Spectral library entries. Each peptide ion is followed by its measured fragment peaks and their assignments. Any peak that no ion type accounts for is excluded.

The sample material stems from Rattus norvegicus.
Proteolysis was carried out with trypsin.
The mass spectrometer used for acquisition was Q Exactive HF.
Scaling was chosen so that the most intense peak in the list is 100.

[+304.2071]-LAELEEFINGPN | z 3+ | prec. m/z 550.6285
120.0807 / 27.7 <imm(F)>
155.0815 / 6.8 <GP internal>
172.0716 / 1.4 <NG internal>
201.0869 / 2.0 <AE internal>
212.1030 / 1.1 <y2-18>
213.0870 / 4.7 <y2-17>
215.1390 / 2.9 <EL-28 internal>
225.1234 / 1.1 <EL-18 internal>
228.1344 / 1.5 <IN internal>
230.1135 / 30.4 <y2>
231.0977 / 1.4 <EE-28 internal>
241.0819 / 3.9 <EE-18 internal>
243.1339 / 6.3 <EL internal>
249.1231 / 3.0 <EF-28 internal>
259.0925 / 7.3 <EE internal>
277.1184 / 4.1 <EF internal>
287.1350 / 12.6 <y3>
305.2146 / 3.4 <whole tag>
372.1761 / 2.1 <ELE internal>
383.1672 / 2.7 <y4-18>
384.1512 / 6.1 <y4-17>
388.1506 / 1.9 <EEF-18 internal>
390.3037 / 4.6 <a1>
401.1779 / 3.3 <y4>
406.1607 / 3.3 <EEF internal>
418.2984 / 23.3 <b1>
461.3407 / 1.5 <a2>
489.3355 / 33.1 <b2>
497.2350 / 3.2 <y5-17>
590.3831 / 10.0 <a3>
618.3780 / 100.0 <b3>
644.3018 / 1.2 <y6-17>
703.4675 / 4.0 <a4>
713.4517 / 2.2 <b4-18>
731.4622 / 34.6 <b4>
832.5095 / 1.8 <a5>
842.4930 / 1.5 <b5-18>
860.5042 / 16.2 <b5>
961.5540 / 1.9 <a6>
971.5361 / 2.0 <b6-18>
989.5472 / 17.6 <b6>
1118.6053 / 1.3 <b7-18>
1136.6156 / 4.1 <b7>
Assignment confidence: high

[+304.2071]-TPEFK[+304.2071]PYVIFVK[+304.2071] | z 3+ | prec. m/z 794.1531
120.0807 / 12.7 <imm(F)>
136.0756 / 7.5 <imm(Y)>
261.1233 / 7.2 <PY internal>
305.2143 / 31.9 <whole tag>
360.1916 / 10.8 <PYV internal>
378.2670 / 12.8 <a1>
406.2620 / 75.0 <b1>
451.3198 / 65.3 <y1>
550.3883 / 33.1 <y2>
632.3572 / 18.3 <b3>
697.4568 / 68.1 <y3>
736.4241 / 35.1 <b7^2>
779.4264 / 17.0 <b4>
806.4730 / 31.1 <PEFK[+304.2071] internal>
810.5402 / 49.5 <y4>
907.5275 / 10.3 <b10-17^2>
909.6085 / 16.6 <y5>
1066.5842 / 8.0 <PEFK[+304.2071]PY internal>
1169.7253 / 79.6 <y7>
1183.7354 / 19.2 <a5>
1211.7278 / 77.9 <b5>
1542.9171 / 21.5 <a8>
1570.9124 / 61.1 <b8>
1602.0273 / 10.6 <y8>
1683.9956 / 44.2 <b9>
1749.0978 / 8.0 <y9>
1831.0636 / 29.1 <b10>
1930.1335 / 11.8 <b11>
1975.1908 / 60.8 <y11>
2380.4441 / 100.0 <p>
Assignment confidence: high